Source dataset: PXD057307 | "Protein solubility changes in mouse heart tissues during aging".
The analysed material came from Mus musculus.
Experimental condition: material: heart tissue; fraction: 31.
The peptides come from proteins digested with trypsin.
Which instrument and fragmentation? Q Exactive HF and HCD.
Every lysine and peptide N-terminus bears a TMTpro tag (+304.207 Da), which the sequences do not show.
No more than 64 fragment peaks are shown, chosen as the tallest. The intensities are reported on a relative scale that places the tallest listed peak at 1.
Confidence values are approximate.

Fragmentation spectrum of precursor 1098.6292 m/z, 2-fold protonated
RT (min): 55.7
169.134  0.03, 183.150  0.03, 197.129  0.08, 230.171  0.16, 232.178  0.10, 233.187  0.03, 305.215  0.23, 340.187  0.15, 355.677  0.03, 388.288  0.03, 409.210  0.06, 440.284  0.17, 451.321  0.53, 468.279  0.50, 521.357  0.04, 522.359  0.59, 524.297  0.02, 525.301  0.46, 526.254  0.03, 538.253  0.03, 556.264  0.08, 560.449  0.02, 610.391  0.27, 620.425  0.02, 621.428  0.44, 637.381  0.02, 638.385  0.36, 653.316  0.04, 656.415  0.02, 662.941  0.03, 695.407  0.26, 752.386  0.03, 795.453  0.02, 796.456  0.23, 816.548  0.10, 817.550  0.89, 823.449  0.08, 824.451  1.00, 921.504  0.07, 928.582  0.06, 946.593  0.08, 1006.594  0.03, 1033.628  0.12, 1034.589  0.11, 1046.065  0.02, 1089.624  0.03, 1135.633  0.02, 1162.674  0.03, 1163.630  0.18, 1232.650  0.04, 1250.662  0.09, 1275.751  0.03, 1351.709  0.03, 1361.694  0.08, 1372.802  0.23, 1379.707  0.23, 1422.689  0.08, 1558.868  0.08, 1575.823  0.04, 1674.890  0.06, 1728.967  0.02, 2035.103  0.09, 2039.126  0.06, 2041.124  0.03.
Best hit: YGIGEPLESEPVVAK, firm
Elemental formula: C88[13C]14H164N18[15N]4O30
Explained intensity: 87%
Bonds covered: 13 of 14
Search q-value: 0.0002
Protein: Titin (Ttn, A2ASS6)
Taxon: Mus musculus
Annotation: internal PV-CO (169.134), internal PV (197.129), tag ion (305.215), internal EPL (340.187), a1 (440.284), y1 (451.321), b1 (468.279), y2 (522.359), b2 (525.301), internal PLESE (556.264), a3 (610.391), y3 (621.428), b3 (638.385), internal PLESEP (653.316), b4 (695.407), a5 (796.456), y5 (817.550), b5 (824.451), b6 (921.504), y6-H2O (928.582), y6 (946.593), a7 (1006.594), y7 (1033.628), b7 (1034.589), precursor-H2O++ (1089.624), a8 (1135.633), y8 (1162.674), b8 (1163.630), b9-H2O (1232.650), b9 (1250.662), y9 (1275.751), a10 (1351.709), b10-H2O (1361.694), y10 (1372.802), b10 (1379.707), y12 (1558.868), b12 (1575.823), b13 (1674.890), y14 (1728.967)